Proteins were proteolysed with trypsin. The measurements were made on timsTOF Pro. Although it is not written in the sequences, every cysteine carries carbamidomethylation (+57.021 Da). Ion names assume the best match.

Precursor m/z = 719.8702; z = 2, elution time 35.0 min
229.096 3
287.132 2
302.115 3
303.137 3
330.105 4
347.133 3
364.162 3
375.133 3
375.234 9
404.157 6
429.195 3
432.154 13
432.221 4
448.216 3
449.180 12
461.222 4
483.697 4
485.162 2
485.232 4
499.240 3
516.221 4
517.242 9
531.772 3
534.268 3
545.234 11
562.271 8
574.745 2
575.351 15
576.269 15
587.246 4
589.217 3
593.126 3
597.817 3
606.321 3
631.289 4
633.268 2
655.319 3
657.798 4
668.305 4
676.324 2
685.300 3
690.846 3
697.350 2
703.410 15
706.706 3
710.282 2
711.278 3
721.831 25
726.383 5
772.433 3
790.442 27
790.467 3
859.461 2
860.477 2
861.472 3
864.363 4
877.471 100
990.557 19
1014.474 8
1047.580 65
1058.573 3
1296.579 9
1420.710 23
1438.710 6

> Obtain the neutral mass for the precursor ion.
Subtract 1.00728 from the m/z and multiply the result by 2: 1437.726 Da.

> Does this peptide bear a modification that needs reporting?
No, nothing to report.

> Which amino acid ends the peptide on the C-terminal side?
Arginine (R)

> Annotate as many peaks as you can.
* 375.234 = y3+
* 575.351 = y5+
* 703.410 = y6+
* 790.442 = y7+
* 877.471 = y8+
* 990.557 = y9+
* 1047.580 = y10+
* 229.096 = b3+
* 449.180 = b5+
* 772.433 = y7-H2O+
* 859.461 = y8-H2O+
* 375.133 = b4-NH3+
* 432.154 = b5-NH3+
* 545.234 = b6-NH3+
* 631.289 = b7-H2O+
* 448.216 = int(NYGI)

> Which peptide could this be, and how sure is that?
GGNYGISSQTVVTR 0.99

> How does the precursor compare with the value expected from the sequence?
Theoretical m/z = 719.8679, thus error = +3.2 ppm.